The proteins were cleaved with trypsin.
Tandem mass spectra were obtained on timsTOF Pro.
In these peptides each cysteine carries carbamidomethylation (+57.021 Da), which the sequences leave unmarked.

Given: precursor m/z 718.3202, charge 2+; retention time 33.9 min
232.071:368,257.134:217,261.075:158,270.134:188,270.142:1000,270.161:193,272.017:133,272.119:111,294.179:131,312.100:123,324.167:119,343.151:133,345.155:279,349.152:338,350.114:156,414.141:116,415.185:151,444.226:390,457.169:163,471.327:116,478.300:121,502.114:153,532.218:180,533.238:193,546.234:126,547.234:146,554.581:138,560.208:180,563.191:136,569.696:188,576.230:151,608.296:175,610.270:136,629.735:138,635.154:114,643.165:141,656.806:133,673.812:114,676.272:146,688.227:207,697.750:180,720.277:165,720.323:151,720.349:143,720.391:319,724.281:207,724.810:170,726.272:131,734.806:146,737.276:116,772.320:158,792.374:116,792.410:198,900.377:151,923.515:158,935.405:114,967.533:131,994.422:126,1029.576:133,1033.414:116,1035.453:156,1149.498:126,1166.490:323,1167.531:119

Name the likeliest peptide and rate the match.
{"CALVYGQMNEPPG": "very strong, 99%"}

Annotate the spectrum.
y3 270.142
b4 444.226
b2 232.071
b10 1166.490
b3 345.155
y7 772.320
b7 792.374

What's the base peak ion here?
The peak at m/z 270.142 is the ion y3, which here means the last 3 residues (PPG), charge 1+.